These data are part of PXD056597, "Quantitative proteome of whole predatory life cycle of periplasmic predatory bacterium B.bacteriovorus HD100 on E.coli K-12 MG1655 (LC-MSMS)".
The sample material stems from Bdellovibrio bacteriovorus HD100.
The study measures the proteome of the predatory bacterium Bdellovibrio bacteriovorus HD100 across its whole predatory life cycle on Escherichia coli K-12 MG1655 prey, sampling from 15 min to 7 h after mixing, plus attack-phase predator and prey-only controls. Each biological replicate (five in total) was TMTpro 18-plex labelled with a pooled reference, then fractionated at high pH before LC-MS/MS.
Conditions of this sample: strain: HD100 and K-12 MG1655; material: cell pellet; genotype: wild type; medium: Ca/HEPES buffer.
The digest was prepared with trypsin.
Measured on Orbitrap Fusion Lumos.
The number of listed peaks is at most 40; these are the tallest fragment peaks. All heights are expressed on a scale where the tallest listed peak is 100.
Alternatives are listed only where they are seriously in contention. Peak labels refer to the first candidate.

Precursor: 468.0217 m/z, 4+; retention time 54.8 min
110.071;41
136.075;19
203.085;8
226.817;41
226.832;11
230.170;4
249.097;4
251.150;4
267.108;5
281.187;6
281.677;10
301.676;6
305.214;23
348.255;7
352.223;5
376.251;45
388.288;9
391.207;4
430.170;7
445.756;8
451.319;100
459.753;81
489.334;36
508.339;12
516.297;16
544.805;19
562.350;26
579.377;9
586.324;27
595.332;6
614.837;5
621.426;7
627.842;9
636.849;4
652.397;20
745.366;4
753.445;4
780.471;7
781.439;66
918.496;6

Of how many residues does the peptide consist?
11 residues in total.

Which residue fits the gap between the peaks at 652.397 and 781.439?
The match is glutamate (E): gap 129.042, residue mass 129.043.

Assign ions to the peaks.
451.319	y1 +K[+304.2071]
579.377	y2 +Q
376.251	b1 +[+304.2071]-A
489.334	b2 +L
652.397	b3 +Y
781.439	b4 +E
918.496	b5 +H
459.753	b5^2+
516.297	b6^2+ +L
544.805	b7^2+ +G
595.332	b8^2+ +T
562.350	y2-NH3
281.677	y2-NH3^2+
586.324	b8-H2O^2+
636.849	b9-H2O^2+
348.255	a1
753.445	a4
249.097	int. EH-H2O
251.150	int. HL
267.108	int. EH
430.170	int. YEH
110.071	immonium H
136.075	immonium Y
305.214	tag ion

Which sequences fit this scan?
  [+304.2071]-ALYEHLGTTQK[+304.2071] - 99%

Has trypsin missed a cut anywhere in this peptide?
Zero.

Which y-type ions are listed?
y1 and y2.

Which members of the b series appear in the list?
b1, b2, b3, b4, b5, b6, b7 and b8.